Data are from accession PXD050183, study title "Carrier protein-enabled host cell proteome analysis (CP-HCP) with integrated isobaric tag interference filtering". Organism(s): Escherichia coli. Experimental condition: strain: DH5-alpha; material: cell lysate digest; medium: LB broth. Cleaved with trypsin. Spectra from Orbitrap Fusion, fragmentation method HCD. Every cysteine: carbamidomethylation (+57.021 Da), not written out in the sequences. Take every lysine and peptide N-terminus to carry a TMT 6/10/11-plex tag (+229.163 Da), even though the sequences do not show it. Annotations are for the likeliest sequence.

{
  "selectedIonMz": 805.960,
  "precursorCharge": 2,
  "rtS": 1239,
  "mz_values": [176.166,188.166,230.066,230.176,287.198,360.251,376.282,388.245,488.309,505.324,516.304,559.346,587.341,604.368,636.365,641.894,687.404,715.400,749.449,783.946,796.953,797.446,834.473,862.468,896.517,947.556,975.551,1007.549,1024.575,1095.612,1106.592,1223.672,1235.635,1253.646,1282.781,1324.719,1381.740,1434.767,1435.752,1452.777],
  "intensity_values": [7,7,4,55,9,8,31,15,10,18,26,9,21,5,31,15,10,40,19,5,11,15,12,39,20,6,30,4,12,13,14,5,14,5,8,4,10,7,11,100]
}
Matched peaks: 376.282 -> y(1) +K, 505.324 -> y(2) +E, 636.365 -> y(3) +M, 749.449 -> y(4) +I, 896.517 -> y(5) +F, 1024.575 -> y(6) +Q, 1095.612 -> y(7) +A, 1223.672 -> y(8) +Q, 1324.719 -> y(9) +T, 287.198 -> b(1) +G, 388.245 -> b(2) +T, 516.304 -> b(3) +Q, 587.341 -> b(4) +A, 715.400 -> b(5) +Q, 862.468 -> b(6) +F, 975.551 -> b(7) +I, 1106.592 -> b(8) +M, 1235.635 -> b(9) +E, 1007.549 -> y(6)-NH3, 360.251 -> a(2), 488.309 -> a(3), 559.346 -> a(4), 687.404 -> a(5), 834.473 -> a(6), 947.556 -> a(7), 796.953 -> prec-H2O++, 797.446 -> prec-NH3++
Matches:
1) GTQAQFIMEK (99%)
Mods: only the fixed ones | Chemical formula: C66[13C]8H121N15[15N]2O20S | Matched intensity: 65% | Cleavages seen: 9 of 9 | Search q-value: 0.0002 | From protein: Adenylate kinase (adk, P69442) | Residues the ladder does not order: none